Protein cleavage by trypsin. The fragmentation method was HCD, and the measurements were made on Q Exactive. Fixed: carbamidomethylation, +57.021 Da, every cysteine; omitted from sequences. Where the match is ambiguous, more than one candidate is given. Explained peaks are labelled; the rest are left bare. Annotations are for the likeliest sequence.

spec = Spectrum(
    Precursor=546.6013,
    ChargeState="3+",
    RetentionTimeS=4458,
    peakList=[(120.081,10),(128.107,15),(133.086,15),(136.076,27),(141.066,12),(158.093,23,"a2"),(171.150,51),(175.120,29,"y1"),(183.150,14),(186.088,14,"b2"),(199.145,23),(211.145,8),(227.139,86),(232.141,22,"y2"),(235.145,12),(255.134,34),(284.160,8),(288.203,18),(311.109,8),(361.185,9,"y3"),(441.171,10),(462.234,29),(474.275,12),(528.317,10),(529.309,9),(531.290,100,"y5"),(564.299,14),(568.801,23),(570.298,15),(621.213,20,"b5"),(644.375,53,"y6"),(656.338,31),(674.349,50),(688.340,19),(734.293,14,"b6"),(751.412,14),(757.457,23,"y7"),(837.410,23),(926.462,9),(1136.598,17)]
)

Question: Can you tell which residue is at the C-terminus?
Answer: Arginine, R.

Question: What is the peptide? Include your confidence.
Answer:
#1 NACQM[Oxidation]LM[Oxidation]ILGLEGR [99%]

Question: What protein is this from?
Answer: Cullin-3 (CUL3, Q13618, Homo sapiens), residues 185 to 198 (not unique: other genes encoding it, 2).

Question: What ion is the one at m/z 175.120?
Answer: The peak at m/z 175.120 belongs to y1, i.e. the last residue (R), charge 1+.